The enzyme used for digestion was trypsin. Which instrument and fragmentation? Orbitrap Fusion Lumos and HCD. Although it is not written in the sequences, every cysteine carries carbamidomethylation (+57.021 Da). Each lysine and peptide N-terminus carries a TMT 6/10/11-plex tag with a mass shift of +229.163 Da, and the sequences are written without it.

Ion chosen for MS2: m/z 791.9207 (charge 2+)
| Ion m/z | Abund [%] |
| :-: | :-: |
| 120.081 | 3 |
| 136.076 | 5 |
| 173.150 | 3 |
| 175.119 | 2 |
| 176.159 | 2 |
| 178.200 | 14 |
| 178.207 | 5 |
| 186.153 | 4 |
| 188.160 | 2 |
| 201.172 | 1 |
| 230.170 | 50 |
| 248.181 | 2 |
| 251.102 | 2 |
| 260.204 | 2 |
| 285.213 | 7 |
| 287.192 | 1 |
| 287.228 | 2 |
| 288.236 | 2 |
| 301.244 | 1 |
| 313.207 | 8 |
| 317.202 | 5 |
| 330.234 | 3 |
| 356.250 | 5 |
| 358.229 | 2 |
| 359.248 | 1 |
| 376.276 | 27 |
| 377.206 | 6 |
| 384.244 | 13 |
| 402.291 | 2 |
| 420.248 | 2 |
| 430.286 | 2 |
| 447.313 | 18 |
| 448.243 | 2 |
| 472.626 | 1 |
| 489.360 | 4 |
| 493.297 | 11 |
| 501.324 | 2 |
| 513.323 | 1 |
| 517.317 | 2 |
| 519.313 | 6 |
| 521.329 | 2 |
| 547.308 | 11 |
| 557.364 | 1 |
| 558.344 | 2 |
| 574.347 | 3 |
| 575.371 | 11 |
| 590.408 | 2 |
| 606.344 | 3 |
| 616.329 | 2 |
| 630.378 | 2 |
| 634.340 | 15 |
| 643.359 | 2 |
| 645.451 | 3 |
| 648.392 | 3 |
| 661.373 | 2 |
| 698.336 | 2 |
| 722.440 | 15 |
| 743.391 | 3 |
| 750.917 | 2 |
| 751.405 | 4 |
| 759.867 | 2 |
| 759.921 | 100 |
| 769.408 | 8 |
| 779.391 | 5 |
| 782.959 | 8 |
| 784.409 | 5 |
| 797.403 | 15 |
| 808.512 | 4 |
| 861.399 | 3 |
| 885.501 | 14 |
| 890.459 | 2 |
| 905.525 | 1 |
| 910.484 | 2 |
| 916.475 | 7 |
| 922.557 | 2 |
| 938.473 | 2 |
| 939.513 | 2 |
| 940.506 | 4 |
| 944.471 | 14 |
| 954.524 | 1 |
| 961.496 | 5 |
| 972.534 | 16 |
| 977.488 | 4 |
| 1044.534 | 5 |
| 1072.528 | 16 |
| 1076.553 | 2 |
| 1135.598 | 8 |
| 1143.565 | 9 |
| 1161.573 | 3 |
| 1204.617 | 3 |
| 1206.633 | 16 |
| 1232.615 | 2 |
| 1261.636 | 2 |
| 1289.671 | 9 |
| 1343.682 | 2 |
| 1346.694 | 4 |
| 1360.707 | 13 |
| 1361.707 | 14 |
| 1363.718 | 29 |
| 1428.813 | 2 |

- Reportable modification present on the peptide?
  Yes, report oxidation on M1.

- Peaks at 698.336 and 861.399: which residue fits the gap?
  A gap of 163.063 fits tyrosine (Y), residue mass 163.063.

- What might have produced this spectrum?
  M[Oxidation]AYSYFQAK [almost certain]

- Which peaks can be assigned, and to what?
  120.08 = immonium F; 136.08 = immonium Y; 230.17 = tag ion; 359.25 = y1-NH3; 376.28 = y1; 377.21 = b1; 384.24 = b2-CH4SO; 420.25 = a2; 430.29 = y2-NH3; 447.31 = y2; 448.24 = b2; 547.31 = b3-CH4SO; 557.36 = y3-H2O; 558.34 = y3-NH3; 575.37 = y3; 634.34 = b4-CH4SO; 698.34 = b4; 722.44 = y4; 759.92 = parent-CH4SO^2; 797.40 = b5-CH4SO; 861.40 = b5; 885.50 = y5; 944.47 = b6-CH4SO; 954.52 = y6-H2O; 972.53 = y6; 1072.53 = b7-CH4SO; 1135.60 = y7; 1143.57 = b8-CH4SO; 1206.63 = y8

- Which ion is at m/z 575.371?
  m/z 575.371: y3, the last 3 residues (QAK), charge 1+.

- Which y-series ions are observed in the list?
  y1, y2, y3, y4, y5, y6, y7 and y8.